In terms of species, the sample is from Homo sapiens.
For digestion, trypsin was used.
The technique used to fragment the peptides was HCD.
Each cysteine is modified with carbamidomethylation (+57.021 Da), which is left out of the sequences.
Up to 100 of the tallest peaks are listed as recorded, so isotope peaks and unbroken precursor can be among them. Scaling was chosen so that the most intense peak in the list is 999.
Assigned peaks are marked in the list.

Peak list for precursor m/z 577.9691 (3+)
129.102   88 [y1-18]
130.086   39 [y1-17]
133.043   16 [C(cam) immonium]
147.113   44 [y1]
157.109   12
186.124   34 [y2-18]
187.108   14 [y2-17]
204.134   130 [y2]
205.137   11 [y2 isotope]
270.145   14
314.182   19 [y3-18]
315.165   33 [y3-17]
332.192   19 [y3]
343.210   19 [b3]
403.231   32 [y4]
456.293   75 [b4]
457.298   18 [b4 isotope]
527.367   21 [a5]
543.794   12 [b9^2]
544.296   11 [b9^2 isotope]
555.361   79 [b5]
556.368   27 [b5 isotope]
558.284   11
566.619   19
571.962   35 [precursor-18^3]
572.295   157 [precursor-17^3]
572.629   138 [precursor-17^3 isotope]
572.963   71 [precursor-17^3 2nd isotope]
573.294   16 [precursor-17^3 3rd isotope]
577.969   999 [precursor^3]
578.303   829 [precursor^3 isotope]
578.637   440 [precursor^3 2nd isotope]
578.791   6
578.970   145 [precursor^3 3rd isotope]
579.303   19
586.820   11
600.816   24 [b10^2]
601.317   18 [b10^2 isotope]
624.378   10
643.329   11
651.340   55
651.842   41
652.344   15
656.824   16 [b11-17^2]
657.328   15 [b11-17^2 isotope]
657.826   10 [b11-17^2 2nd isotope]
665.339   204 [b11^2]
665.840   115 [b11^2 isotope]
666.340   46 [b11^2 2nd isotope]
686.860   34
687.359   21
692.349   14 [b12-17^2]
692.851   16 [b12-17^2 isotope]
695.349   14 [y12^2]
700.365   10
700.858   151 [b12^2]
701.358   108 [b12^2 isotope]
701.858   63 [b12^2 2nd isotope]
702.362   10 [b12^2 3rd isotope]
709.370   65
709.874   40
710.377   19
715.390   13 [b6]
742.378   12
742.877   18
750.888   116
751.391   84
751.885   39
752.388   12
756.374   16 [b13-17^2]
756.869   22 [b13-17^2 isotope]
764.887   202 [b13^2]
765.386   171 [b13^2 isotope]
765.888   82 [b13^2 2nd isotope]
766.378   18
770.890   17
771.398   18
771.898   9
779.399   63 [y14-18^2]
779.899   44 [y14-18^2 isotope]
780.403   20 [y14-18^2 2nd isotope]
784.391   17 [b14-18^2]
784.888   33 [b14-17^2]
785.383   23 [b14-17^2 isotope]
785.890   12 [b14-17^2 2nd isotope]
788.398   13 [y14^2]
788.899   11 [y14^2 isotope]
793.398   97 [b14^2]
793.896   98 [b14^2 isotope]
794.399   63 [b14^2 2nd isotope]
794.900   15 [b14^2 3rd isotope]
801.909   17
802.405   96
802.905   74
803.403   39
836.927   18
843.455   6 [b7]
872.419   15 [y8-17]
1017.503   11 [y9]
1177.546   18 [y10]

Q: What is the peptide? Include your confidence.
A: RSVIVCQSRNEAQGK, very strong